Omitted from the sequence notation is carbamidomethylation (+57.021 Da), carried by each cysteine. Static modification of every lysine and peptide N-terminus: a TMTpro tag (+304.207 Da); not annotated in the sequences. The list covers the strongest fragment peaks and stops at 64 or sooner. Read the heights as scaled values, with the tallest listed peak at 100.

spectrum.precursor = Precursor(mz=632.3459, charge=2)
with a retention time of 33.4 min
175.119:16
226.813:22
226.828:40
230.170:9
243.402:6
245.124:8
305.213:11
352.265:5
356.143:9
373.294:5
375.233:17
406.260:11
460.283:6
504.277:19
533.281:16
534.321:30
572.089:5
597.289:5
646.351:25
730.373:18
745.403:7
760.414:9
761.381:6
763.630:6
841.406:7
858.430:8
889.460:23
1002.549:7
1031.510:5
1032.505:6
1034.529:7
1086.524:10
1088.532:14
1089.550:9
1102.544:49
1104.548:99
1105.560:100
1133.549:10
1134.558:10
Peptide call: TQPEEISR (very strong)
Cleavages seen: 6 of 7
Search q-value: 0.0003
Protein: Putative hydrolase (Bd1192, Q6MNQ0)
Observed mass: 1262.677 Da
Stretches of unproven order: P3-E4
Identified fragments: 175.12 = y1 | 245.12 = y2-NH3 | 305.21 = cleaved tag | 356.14 = int. PEE | 375.23 = y3 | 406.26 = b1 | 504.28 = y4 | 534.32 = b2 | 730.37 = y6 | 760.41 = b4 | 841.41 = y7-NH3 | 858.43 = y7 | 889.46 = b5 | 1002.55 = b6

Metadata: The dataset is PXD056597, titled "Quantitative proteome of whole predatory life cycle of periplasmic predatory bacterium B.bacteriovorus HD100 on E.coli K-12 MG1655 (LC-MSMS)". Organism(s): Bdellovibrio bacteriovorus HD100. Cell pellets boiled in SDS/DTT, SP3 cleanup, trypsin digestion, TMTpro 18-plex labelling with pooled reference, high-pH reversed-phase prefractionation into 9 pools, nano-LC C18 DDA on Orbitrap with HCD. The sample: strain: HD100 and K-12 MG1655; material: cell pellet; genotype: wild type; medium: Ca/HEPES buffer. Digestion was done with trypsin. Data were collected on Orbitrap Fusion Lumos.